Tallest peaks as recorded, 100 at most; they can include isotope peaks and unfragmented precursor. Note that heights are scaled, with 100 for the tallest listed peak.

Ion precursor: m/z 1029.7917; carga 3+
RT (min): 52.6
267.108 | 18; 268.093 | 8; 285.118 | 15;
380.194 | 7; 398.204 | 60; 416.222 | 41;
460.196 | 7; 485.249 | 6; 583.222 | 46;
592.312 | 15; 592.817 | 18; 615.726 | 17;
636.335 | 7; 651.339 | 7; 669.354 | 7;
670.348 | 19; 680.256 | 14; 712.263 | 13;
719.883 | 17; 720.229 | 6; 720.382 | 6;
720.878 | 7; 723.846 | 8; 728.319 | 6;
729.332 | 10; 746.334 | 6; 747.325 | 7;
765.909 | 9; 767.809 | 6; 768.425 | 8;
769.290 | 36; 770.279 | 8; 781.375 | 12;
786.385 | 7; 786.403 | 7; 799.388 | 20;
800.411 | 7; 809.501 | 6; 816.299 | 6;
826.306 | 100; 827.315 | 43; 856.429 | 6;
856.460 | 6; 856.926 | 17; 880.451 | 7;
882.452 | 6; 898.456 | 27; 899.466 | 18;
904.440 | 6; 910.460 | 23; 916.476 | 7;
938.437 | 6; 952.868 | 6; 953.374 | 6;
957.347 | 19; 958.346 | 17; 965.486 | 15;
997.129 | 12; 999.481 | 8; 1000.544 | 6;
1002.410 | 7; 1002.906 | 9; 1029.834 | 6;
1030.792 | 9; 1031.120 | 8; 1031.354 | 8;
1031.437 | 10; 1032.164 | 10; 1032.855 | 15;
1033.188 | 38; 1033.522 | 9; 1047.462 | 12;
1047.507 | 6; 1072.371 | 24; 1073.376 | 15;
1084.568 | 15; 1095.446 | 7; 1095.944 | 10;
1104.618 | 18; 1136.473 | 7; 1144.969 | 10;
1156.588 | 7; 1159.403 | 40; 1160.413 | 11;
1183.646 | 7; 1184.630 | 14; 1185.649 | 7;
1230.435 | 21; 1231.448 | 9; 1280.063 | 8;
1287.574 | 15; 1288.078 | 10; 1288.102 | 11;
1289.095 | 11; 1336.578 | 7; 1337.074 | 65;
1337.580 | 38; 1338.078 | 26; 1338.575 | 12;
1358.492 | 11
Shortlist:
- NTSIPTNAVSVVSSVDSAQASDMGGES(+79.97)PGSR (confidence 0.98)
Mods: phosphorylation on S27
Formula: C120H200N37O54PS
Theoretical neutral mass: 3086.3500 Da
Mass error: +1.1 ppm
Matched intensity: 52%
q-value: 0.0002
Neutral mass: 3086.353 Da
Termini: one end was not made by the enzyme
Order not shown by the fragments: N1-I4, P5-A8, S10-V11, S13-V15, D16-A18, S27-R31
Explained peaks: 583.222 = y5 | 712.263 = y6 | 769.290 = y7 | 826.306 = y8 | 957.347 = y9 | 1072.371 = y10 | 1159.403 = y11 | 1230.435 = y12 | 615.726 = y12^2+ | 1358.492 = y13 | 816.299 = y16^2+ | 952.868 = y19^2+ | 1002.410 = y20^2+ | 1095.446 = y22^2+ | 1144.969 = y23^2+ | 1336.578 = y27^2+ | 416.222 = b4 | 799.388 = b8 | 898.456 = b9 | 1084.568 = b11 | 1183.646 = b12 | 485.249 = y5-H3PO4 | 728.319 = y8-H3PO4 | 1136.473 = y23-NH3^2+ | 1287.574 = y27-H3PO4^2+ | 285.118 = b3-H2O | 398.204 = b4-H2O | 781.375 = b8-H2O | 880.451 = b9-H2O | 997.129 = p-H3PO4^3+ | 827.315 = y8 isotope | 899.466 = b9 isotope | 953.374 = y19^2+ isotope | 958.346 = y9 isotope | 1002.906 = y20^2+ isotope | 1073.376 = y10 isotope | 1095.944 = y22^2+ isotope | 1160.413 = y11 isotope | 1231.448 = y12 isotope | 1288.078 = y27-H3PO4^2+ isotope

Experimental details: The biological source of the sample is Homo sapiens. Digest: trypsin. The experiment used autoflex as its mass spectrometer.